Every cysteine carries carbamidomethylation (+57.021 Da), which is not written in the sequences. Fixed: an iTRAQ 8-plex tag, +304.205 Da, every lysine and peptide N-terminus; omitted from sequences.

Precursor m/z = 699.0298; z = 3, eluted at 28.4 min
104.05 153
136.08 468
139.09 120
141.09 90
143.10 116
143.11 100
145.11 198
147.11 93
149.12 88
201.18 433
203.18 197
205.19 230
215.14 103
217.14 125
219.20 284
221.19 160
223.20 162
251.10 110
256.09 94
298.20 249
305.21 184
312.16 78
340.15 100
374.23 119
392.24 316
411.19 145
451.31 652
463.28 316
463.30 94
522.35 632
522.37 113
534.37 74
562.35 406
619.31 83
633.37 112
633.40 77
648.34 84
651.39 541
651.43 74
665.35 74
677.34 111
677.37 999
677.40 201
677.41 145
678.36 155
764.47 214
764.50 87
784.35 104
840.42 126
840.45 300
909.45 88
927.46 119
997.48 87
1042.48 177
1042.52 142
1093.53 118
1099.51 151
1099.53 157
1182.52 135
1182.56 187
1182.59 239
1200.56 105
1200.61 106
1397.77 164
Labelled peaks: 451.31 [y1 +K] | 522.35 [y2 +A] | 651.39 [y3 +E] | 764.47 [y4 +L] | 392.24 [b1 +S] | 463.28 [b2 +A] | 562.35 [b3 +V] | 677.37 [b4 +D] | 927.46 [b6 +YS] | 1042.48 [b7 +D] | 1099.51 [b8 +G] | 1200.56 [b9 +T] | 633.37 [y3-H2O] | 374.23 [y4-NH3 2+] | 619.31 [y9-H2O 2+] | 909.45 [b6-H2O] | 1182.56 [b9-H2O] | 104.05 [M immonium] | 136.08 [Y immonium] | 305.21 [whole tag]
First choice: SAVDYSDGTMLEAK, 0.99
Elemental formula: C76[13C]14H147N21[15N]2O31S
Taxon: Felis catus
Neutral mass: 2094.068 Da
Residues whose order the peaks leave open: Y5-S6

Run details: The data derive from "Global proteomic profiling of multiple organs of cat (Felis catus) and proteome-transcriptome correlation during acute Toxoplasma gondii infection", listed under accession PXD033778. Species of origin: Felis catus. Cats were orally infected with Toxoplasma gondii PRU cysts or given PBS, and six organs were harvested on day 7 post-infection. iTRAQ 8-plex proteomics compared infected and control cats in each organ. Experimental condition: time: 7 days post-infection. enzyme=trypsin. These spectra were measured on TripleTOF 5600.